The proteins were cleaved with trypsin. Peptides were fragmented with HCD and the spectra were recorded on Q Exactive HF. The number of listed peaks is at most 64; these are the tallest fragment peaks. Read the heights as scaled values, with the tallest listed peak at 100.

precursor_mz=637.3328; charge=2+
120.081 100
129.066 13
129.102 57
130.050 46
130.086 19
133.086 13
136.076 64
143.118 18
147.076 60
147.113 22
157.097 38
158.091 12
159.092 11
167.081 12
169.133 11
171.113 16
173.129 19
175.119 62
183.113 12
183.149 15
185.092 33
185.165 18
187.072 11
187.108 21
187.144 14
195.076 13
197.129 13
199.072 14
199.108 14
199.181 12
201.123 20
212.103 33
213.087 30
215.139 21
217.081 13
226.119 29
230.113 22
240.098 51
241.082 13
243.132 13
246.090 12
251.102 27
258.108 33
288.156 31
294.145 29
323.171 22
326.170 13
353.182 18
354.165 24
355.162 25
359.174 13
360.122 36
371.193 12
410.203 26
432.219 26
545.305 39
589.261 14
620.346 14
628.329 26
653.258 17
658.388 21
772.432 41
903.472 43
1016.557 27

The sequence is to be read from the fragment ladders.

Converting the precursor at m/z 637.3328 (2+) to neutral mass gives 1272.651 Da.

Beginning at water plus a proton (19.018), read the y ions from the C-terminus:
y1 175.119: +156.101 = R
y3 432.219: +257.100 = a gap that could be A + W, or E + Q
y4 545.305: +113.086 = L/I
y5 658.388: +113.083 = L/I
y6 772.432: +114.044 = N
y7 903.472: +131.040 = M
y8 1016.557: +113.085 = L/I
Spacing between the final y ion and MH+: 257.10 = a gap that could be A + W, or E + Q

The b series is read from the N-terminus and starts from a proton (1.007):
b2 258.108: +257.101 = a gap that could be A + W, or E + Q
b3 371.193: +113.085 = L/I

From these steps alone: <gap 257.101>LMNLL<gap 257.100>R. Mass does not tell L from I, so L stands for either.

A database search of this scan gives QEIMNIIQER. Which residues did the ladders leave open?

QE accounts for the 257.101 gap (calc. 257.101).
QE accounts for the 257.100 gap (calc. 257.101).
Peptide mass: 1272.650 Da (calculated).

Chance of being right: 0.99
Interpreted peaks: 175.119 is y1; 240.098 is b2-H2O; 903.472 is y7; 772.432 is y6; 545.305 is y4; 258.108 is b2; 1016.557 is y8; 432.219 is y3; 628.329 is precursor-H2O++; 354.165 is b3-NH3; 230.113 is a2; 658.388 is y5; 353.182 is b3-H2O; 241.082 is b2-NH3; 359.174 is internal-IMN; 158.091 is y1-NH3; 371.193 is b3